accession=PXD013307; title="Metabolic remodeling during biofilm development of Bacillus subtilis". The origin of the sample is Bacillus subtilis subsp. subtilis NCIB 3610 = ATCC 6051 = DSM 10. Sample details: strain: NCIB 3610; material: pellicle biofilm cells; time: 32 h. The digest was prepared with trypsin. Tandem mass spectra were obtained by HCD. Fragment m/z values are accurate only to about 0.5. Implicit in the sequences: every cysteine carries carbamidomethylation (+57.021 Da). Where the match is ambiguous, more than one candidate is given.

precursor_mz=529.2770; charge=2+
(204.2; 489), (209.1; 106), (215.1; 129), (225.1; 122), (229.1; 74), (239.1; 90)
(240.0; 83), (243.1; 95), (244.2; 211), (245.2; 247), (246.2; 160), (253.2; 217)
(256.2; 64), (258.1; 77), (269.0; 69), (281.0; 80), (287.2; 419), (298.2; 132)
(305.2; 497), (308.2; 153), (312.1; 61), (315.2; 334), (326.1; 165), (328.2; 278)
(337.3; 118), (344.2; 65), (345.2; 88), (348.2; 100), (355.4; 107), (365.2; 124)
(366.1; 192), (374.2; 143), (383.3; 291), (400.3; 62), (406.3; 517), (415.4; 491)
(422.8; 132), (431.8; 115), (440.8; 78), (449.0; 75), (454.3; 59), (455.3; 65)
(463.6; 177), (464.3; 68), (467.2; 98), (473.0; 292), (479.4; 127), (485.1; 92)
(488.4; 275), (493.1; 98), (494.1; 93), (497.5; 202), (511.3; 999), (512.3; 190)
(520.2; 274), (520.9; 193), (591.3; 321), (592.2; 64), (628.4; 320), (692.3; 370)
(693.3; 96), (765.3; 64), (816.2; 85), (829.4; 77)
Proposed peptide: IDHTGIM[+15.9949]VR
Assignment confidence: fairly confident
Modifications: oxidation on M7
Error: +0.8 ppm
Bond coverage: 4 of 8
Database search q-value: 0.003
Source protein: Uncharacterized protein YwbC (ywbC, P39586)
Observed mass: 1056.539 Da
Peak assignments:
(204.2; 489) [n/a], (209.1; 106) [n/a], (215.1; 129) [n/a], (225.1; 122) [n/a], (229.1; 74) [b2], (239.1; 90) [n/a]
(240.0; 83) [n/a], (243.1; 95) [n/a], (244.2; 211) [n/a], (245.2; 247) [n/a], (246.2; 160) [n/a], (253.2; 217) [n/a]
(256.2; 64) [y2-H2O], (258.1; 77) [n/a], (269.0; 69) [n/a], (281.0; 80) [n/a], (287.2; 419) [n/a], (298.2; 132) [n/a]
(305.2; 497) [n/a], (308.2; 153) [n/a], (312.1; 61) [n/a], (315.2; 334) [n/a], (326.1; 165) [n/a], (328.2; 278) [n/a]
(337.3; 118) [n/a], (344.2; 65) [n/a], (345.2; 88) [n/a], (348.2; 100) [b3-H2O], (355.4; 107) [n/a], (365.2; 124) [n/a]
(366.1; 192) [b3], (374.2; 143) [n/a], (383.3; 291) [n/a], (400.3; 62) [n/a], (406.3; 517) [n/a], (415.4; 491) [y7^2+]
(422.8; 132) [n/a], (431.8; 115) [n/a], (440.8; 78) [n/a], (449.0; 75) [b4-H2O], (454.3; 59) [n/a], (455.3; 65) [n/a]
(463.6; 177) [n/a], (464.3; 68) [n/a], (467.2; 98) [b4], (473.0; 292) [y8^2+], (479.4; 127) [n/a], (485.1; 92) [n/a]
(488.4; 275) [n/a], (493.1; 98) [n/a], (494.1; 93) [n/a], (497.5; 202) [n/a], (511.3; 999) [n/a], (512.3; 190) [n/a]
(520.2; 274) [p-H2O^2+], (520.9; 193) [n/a], (591.3; 321) [y5], (592.2; 64) [y5 isotope], (628.4; 320) [n/a], (692.3; 370) [y6]
(693.3; 96) [y6 isotope], (765.3; 64) [n/a], (816.2; 85) [n/a], (829.4; 77) [y7]